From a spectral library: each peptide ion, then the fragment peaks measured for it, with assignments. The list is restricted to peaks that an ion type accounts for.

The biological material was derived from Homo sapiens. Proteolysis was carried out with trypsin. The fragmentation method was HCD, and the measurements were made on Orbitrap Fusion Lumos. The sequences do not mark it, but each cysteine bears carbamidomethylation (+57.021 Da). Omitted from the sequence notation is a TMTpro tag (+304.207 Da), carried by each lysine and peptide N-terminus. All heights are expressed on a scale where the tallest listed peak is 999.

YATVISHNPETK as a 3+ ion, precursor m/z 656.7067
m/z 110.071 ab 415 ann imm. H
m/z 197.103 ab 58 ann internal SH-CO
m/z 225.098 ab 86 ann internal SH
m/z 227.102 ab 34 ann internal PE
m/z 252.109 ab 98 ann internal HN
m/z 305.214 ab 98 ann cleaved tag
m/z 339.141 ab 78 ann internal SHN
m/z 389.735 ab 60 ann y4++
m/z 451.320 ab 345 ann y1+
m/z 468.279 ab 71 ann b1+
m/z 529.801 ab 135 ann b7-H2O++
m/z 538.807 ab 75 ann b7++
m/z 539.314 ab 98 ann b2+
m/z 552.368 ab 244 ann y2+
m/z 595.828 ab 288 ann b8++
m/z 622.351 ab 49 ann b3-H2O+
m/z 640.363 ab 219 ann b3+
m/z 651.033 ab 43 ann precursor-NH3+++
m/z 663.400 ab 38 ann y3-H2O+
m/z 681.411 ab 84 ann y3+
m/z 711.435 ab 33 ann a4+
m/z 721.421 ab 60 ann b4-H2O+
m/z 739.432 ab 420 ann b4+
m/z 760.452 ab 57 ann y4-H2O+
m/z 778.463 ab 999 ann y4+
m/z 852.516 ab 323 ann b5+
m/z 875.482 ab 38 ann y5-NH3+
m/z 892.506 ab 166 ann y5+
m/z 921.537 ab 217 ann b6-H2O+
m/z 939.548 ab 457 ann b6+
m/z 1116.595 ab 34 ann y7+
How sure: 0.99

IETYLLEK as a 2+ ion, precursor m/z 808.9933
m/z 136.076 ab 105 ann imm. Y
m/z 305.214 ab 590 ann cleaved tag
m/z 390.303 ab 309 ann a1+
m/z 418.299 ab 713 ann b1+
m/z 451.320 ab 999 ann y1+
m/z 547.341 ab 459 ann b2+
m/z 562.351 ab 107 ann y2-H2O+
m/z 580.363 ab 518 ann y2+
m/z 648.389 ab 448 ann b3+
m/z 693.447 ab 679 ann y3+
m/z 783.458 ab 155 ann a4+
m/z 793.442 ab 165 ann b4-H2O+
m/z 799.987 ab 181 ann precursor-H2O++
m/z 806.531 ab 377 ann y4+
m/z 811.454 ab 622 ann b4+
m/z 924.537 ab 885 ann b5+
m/z 969.595 ab 139 ann y5+
m/z 1037.620 ab 603 ann b6+
m/z 1070.643 ab 290 ann y6+
m/z 1166.662 ab 510 ann b7+
m/z 1199.685 ab 548 ann y7+
How sure: 0.99